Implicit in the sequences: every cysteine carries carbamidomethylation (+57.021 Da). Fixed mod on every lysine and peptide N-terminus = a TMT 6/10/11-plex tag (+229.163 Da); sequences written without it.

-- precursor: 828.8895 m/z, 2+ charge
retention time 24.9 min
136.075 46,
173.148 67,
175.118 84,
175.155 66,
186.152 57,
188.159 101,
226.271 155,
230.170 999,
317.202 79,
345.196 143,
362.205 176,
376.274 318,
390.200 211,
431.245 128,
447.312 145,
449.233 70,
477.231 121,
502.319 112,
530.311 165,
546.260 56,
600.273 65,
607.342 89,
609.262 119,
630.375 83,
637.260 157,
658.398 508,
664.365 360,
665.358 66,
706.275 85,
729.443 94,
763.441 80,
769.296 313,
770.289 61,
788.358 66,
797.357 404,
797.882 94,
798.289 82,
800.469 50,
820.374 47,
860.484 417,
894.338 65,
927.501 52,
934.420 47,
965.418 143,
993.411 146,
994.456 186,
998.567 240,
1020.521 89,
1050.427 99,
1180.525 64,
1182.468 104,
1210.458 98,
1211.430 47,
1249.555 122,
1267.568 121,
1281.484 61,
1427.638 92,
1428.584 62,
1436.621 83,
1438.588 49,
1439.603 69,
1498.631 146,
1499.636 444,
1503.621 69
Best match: CSCCPVGCAK, probability 99%
Chemical formula: C60[13C]8H115N17[15N]2O20S4; Precursor error: -0.8 ppm; Explained intensity: 48%; Termini: one end was not made by the enzyme; Order not fixed by the main ion series: none
Fragment ions: whole tag (230.170); a1 (362.205); y1 (376.274); b1 (390.200); y2 (447.312); a2 (449.233); b2 (477.231); y3 (607.342); a3 (609.262); b3 (637.260); y4 (664.365); y5 (763.441); precursor-NH3++ (820.374); y6 (860.484); b5 (894.338); a6 (965.418); b6 (993.411); y7 (1020.521); b7 (1050.427); y8 (1180.525); a8 (1182.468); b8 (1210.458); y9-H2O (1249.555); y9 (1267.568); b9 (1281.484)

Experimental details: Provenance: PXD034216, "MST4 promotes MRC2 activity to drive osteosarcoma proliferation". Sample from Homo sapiens. The digesting enzyme was trypsin. Spectra were recorded on Orbitrap Fusion using HCD fragmentation.